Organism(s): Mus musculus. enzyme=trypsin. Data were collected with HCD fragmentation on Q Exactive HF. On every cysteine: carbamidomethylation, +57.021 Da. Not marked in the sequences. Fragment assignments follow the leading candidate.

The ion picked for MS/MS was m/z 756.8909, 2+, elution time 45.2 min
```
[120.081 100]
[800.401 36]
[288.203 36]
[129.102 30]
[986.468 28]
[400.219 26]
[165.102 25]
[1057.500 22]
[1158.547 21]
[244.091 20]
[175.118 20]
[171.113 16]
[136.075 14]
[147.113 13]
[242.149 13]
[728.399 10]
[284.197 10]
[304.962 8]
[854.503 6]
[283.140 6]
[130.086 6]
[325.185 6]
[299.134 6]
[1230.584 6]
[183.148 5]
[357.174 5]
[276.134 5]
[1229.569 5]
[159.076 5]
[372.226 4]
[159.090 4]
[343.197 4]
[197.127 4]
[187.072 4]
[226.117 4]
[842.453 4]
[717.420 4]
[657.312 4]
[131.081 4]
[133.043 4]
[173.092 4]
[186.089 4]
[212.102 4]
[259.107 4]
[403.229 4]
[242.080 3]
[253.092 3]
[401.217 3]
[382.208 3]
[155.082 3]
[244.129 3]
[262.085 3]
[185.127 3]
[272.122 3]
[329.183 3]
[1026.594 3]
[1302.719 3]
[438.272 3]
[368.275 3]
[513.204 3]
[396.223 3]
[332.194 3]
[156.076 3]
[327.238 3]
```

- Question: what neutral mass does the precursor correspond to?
  (m/z − 1.00728) × 2 = 1511.767 Da.

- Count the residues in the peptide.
  A total of 14 residues.

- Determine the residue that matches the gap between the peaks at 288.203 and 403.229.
  The gap is 115.026, which matches aspartate (D), residue mass 115.027.

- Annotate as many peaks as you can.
  175.118 y1
288.203 y2
403.229 y3
800.401 y6
986.468 y8
1057.500 y9
1158.547 y10
1229.569 y11
171.113 b2
284.197 b3
438.272 b5-18
226.117 internal ATA-18
242.149 internal GLA
244.129 internal ATA
343.197 internal GLAT
513.204 internal PYHD
136.075 imm(Y)

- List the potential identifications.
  {"IGLATAGEPYHDIR": 0.99}